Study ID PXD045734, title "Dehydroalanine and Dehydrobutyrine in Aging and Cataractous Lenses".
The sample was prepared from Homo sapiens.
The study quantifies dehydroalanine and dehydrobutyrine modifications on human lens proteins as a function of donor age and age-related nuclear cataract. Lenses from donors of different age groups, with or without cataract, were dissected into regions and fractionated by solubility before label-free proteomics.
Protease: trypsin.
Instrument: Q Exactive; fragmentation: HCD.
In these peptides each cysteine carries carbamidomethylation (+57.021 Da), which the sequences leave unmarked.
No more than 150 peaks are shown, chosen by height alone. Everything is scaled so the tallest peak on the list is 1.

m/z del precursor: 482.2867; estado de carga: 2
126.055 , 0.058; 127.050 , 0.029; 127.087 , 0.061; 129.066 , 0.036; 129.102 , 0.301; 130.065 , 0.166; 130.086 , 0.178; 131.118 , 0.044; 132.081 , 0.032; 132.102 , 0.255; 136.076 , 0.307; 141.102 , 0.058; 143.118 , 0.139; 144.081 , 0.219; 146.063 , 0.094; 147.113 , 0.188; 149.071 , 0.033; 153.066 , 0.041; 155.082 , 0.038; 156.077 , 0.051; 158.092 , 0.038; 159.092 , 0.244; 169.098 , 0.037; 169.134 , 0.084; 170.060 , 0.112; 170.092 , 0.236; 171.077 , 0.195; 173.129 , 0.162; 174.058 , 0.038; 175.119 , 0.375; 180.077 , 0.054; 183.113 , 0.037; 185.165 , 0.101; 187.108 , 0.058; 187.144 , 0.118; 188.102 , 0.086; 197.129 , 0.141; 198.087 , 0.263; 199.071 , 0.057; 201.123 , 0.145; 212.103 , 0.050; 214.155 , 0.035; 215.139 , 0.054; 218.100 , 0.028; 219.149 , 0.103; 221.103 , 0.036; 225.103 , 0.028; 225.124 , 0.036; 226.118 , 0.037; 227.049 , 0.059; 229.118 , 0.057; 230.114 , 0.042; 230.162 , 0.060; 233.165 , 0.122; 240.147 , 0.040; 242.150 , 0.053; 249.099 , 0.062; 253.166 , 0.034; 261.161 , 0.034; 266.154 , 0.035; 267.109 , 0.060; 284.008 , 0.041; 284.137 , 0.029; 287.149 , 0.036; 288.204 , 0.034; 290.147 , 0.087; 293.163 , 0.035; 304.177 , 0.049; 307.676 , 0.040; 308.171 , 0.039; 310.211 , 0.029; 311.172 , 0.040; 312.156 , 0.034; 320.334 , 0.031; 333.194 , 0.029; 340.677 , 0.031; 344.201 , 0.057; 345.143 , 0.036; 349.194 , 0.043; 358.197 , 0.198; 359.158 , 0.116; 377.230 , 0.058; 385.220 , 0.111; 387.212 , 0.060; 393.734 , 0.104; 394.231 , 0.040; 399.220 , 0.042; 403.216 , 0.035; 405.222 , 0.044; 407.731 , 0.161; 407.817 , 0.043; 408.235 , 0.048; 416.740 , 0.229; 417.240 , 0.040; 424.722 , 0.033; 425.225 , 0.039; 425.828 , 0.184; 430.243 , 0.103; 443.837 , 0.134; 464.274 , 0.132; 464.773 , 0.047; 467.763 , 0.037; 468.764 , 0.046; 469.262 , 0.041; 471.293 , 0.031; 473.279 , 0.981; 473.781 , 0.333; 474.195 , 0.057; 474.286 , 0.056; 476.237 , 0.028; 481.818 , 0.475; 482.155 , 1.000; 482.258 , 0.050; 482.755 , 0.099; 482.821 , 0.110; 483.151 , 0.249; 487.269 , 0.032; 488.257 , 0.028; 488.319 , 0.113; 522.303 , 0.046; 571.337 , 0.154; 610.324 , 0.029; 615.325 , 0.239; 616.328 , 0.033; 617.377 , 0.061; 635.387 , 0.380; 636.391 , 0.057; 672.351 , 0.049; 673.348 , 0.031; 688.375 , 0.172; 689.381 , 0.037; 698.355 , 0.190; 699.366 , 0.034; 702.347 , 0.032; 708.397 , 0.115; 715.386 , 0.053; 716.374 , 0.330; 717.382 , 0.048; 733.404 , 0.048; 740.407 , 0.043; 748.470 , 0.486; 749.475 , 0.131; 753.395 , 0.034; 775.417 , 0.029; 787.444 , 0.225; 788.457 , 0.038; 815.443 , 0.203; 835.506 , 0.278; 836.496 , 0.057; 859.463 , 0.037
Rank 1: QSLFRTVL
Match confidence: firm
PTMs: none | Monoisotopic mass: 962.5549 Da | Precursor error: +4.1 ppm | Bond coverage: 6 of 7 | Protein's organism: Homo sapiens | Neutral mass: 962.559 Da | Specificity: one end was not made by the enzyme
Fragment matches:
132.10 y1
488.32 y4
635.39 y5
748.47 y6
835.51 y7
733.40 b6
416.74 b7++
471.29 y4-NH3
617.38 y5-H2O
198.09 b2-H2O
199.07 b2-NH3
311.17 b3-H2O
312.16 b3-NH3
615.33 b5-NH3
307.68 b5-H2O++
715.39 b6-H2O
716.37 b6-NH3
358.20 b6-H2O++
815.44 b7-NH3
407.73 b7-H2O++
188.10 a2
473.28 prec-H2O++
387.21 internal-FRT-H2O
405.22 internal-FRT
408.24 b7-H2O++ iso1
417.24 b7++ iso1
473.78 prec-H2O++ iso1
474.29 prec-H2O++ iso2
616.33 b5-NH3 iso1
636.39 y5 iso1
717.38 b6-NH3 iso1
749.48 y6 iso1